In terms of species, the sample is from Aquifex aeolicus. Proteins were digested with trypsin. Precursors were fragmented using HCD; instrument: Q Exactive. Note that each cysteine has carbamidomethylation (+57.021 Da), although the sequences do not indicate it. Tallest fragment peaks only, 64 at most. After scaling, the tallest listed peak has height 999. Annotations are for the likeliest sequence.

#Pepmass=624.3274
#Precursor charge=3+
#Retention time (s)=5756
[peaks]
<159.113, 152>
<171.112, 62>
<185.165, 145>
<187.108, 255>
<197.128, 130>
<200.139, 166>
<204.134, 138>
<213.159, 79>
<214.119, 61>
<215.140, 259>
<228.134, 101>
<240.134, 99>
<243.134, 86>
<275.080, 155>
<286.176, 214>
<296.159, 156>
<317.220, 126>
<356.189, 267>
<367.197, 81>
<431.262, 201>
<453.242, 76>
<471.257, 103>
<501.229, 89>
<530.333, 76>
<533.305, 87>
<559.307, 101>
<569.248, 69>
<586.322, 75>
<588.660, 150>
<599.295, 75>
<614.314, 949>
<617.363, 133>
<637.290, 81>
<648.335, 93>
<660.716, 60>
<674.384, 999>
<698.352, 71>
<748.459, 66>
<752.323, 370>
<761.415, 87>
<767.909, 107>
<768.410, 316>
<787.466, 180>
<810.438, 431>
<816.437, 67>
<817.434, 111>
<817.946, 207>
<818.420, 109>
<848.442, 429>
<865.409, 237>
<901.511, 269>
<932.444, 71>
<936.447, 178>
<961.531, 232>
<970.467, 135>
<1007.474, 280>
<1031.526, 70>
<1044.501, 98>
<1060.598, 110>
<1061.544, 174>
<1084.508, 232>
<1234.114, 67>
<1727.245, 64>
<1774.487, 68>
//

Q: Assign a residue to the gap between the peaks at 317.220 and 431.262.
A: Between the peaks lies a gap of 114.042, matching asparagine (N), for which the residue mass is 114.043.

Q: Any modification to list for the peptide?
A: None to report.

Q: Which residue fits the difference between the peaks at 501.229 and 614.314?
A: Peak-to-peak difference 113.085; matches leucine or isoleucine (L/I), residue mass 113.084.

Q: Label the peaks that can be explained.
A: y(2) at 204.13; y(3) at 317.22; y(3)++ at 159.11; y(4) at 431.26; y(5) at 530.33; y(6) at 617.36; y(7) at 674.38; y(8) at 787.47; y(9) at 901.51; y(10) at 1061.54; b(5) at 501.23; b(6) at 614.31; b(7)++ at 356.19; b(8) at 810.44; b(9) at 970.47; b(10) at 1084.51; b(11)++ at 599.30; y(2)-NH3 at 187.11; y(10)-NH3 at 1044.50; b(2)-H2O at 240.13; a(6) at 586.32; int(LG) at 171.11; int(PV) at 197.13; int(NL-CO) at 200.14; int(VN) at 214.12; int(NL) at 228.13; int(CN) at 275.08

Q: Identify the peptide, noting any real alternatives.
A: KEAGDLPVCNLGSVNLGK
Estimated confidence: almost certain
Apparently also in the isolation window: EIAAIDEEFGR (2+, m/z 625.31): b(2) at 243.13; y(5) at 637.29; y(6) at 752.32; y(7) at 865.41; y(8) at 936.45; y(9) at 1007.47